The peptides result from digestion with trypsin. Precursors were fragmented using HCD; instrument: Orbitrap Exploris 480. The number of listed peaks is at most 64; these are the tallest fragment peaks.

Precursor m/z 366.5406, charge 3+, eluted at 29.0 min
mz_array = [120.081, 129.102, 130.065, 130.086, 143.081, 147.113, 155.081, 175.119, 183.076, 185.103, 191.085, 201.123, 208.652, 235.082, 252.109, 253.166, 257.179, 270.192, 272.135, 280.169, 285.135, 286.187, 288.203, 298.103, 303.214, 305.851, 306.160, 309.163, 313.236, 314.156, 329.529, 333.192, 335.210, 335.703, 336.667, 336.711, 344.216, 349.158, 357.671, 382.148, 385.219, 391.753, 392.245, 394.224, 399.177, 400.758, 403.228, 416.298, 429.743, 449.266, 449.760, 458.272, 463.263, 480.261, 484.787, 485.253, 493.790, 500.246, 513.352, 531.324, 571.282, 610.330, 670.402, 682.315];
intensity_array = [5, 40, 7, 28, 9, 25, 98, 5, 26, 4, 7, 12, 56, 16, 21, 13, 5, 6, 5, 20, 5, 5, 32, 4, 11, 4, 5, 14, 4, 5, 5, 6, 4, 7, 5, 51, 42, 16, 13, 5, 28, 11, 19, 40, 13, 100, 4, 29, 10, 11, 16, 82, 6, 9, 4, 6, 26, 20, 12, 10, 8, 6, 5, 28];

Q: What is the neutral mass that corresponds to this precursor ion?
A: The calculation (m/z − 1.00728) × 3 returns 1096.600 Da.

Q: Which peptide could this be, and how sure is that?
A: (pyro)-EADIRDLRK
P(correct): 0.90

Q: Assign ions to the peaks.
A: 400.758 -> y6(2+), 155.081 -> a2, 458.272 -> y7(2+), 208.652 -> y3(2+), 344.216 -> y5(2+), 129.102 -> y1-H2O, 416.298 -> y3, 385.219 -> internal DIR, 682.315 -> b6, 130.086 -> y1-NH3, 183.076 -> b2, 493.790 -> y8(2+), 147.113 -> y1, 500.246 -> internal DIRD, 392.245 -> y6-NH3(2+), 449.760 -> y7-NH3(2+), 449.266 -> y7-H2O(2+), 303.214 -> y2, 391.753 -> y6-H2O(2+), 531.324 -> y4, 335.703 -> y5-NH3(2+), 270.192 -> internal IR, 670.402 -> y5-NH3, 329.529 -> y8(3+), 272.135 -> internal RD, 286.187 -> y2-NH3, 305.851 -> y7(3+), 298.103 -> b3, 484.787 -> y8-H2O(2+), 335.210 -> y5-H2O(2+)